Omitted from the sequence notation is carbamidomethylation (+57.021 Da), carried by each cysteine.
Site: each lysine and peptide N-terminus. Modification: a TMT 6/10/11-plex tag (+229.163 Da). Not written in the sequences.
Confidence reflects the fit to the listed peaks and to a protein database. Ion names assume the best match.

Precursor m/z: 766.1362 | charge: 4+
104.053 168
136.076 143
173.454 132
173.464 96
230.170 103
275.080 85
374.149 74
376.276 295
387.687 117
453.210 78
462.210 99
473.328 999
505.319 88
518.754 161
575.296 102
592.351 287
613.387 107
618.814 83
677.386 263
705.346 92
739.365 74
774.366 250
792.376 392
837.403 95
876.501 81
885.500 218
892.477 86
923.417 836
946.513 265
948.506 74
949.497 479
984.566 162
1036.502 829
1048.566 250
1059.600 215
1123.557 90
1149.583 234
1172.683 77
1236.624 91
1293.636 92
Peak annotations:
- 376.28: y1 +K
- 473.33: y2 +P
- 677.39: y4 +GM(+15.99)
- 892.48: y6 +SQ
- 949.50: y7 +G
- 1048.57: y8 +V
- 705.35: b4
- 792.38: b5 +S
- 923.42: b6 +M
- 1036.50: b7 +L
- 1149.58: b8 +I
- 1236.62: b9 +S
- 1293.64: b10 +G
- 613.39: y4-CH4SO
- 885.50: y7-CH4SO
- 984.57: y8-CH4SO
- 774.37: b5-H2O
- 275.08: internal NC
- 374.15: internal NCV
- 104.05: immonium M
- 136.08: immonium Y
- 230.17: cleaved tag
Potential peptides:
1. SQMESMLISGYALNCVVGSQGM(+15.99)PK	99%
Modifications: oxidation on M22
Molecular formula: C124[13C]8H219N31[15N]2O41S4
Theoretical neutral mass: 3060.5158 Da
Mass error: -0.0 ppm
Cleavages seen: 13 of 23
Species: Homo sapiens
Stretches of unproven order: S1-E4, Y11-V16, S19-Q20, G21-M22

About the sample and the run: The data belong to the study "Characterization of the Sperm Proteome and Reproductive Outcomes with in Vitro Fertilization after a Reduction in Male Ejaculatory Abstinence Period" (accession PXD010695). Source species: Homo sapiens. Recorded for this sample: material: sperm from semen; clinical group: normal. Peptides were generated by digestion with trypsin. Instrument and fragmentation method: Orbitrap Fusion, HCD.